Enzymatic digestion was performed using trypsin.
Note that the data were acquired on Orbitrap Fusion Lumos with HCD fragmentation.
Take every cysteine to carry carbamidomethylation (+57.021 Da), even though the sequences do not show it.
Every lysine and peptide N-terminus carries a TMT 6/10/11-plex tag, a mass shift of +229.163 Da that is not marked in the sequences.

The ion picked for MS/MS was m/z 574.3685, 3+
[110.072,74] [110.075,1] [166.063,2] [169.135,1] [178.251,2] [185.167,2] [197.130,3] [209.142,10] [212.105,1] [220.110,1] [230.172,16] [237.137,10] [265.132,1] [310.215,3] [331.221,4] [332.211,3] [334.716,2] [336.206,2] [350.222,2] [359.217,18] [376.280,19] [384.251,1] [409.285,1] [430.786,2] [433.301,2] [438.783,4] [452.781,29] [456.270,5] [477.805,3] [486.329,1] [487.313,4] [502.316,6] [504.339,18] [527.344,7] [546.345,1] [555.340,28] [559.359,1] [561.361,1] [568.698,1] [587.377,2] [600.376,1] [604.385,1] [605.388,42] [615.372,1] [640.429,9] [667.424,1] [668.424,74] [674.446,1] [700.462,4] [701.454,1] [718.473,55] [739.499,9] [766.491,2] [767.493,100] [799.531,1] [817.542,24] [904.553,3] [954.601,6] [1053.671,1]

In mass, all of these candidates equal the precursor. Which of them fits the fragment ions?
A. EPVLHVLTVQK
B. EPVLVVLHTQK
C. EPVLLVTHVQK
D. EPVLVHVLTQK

Answer: D
Matching the b and y ions to the spectrum gives 11 for A, 12 for B, 8 for C and 17 for D.

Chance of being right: 99%
Assigned peaks:
376.280 → y(1)
504.339 → y(2)
605.388 → y(3)
718.473 → y(4)
817.542 → y(5)
954.601 → y(6)
477.805 → y(6)(2+)
1053.671 → y(7)
527.344 → y(7)(2+)
359.217 → b(1)
456.270 → b(2)
555.340 → b(3)
668.424 → b(4)
767.493 → b(5)
904.553 → b(6)
452.781 → b(6)(2+)
502.316 → b(7)(2+)
486.329 → y(2)-H2O
487.313 → y(2)-NH3
587.377 → y(3)-H2O
700.462 → y(4)-H2O
799.531 → y(5)-H2O
600.376 → b(9)-H2O(2+)
331.221 → a(1)
640.429 → a(4)
739.499 → a(5)
568.698 → precursor-NH3(3+)
169.135 → int(PV-CO)
197.130 → int(PV)
209.142 → int(VH-CO)
237.137 → int(VH)
310.215 → int(PVL)
336.206 → int(VHV)
350.222 → int(LVH)
409.285 → int(PVLV)
546.345 → int(PVLVH)
110.072 → H immonium
230.172 → whole tag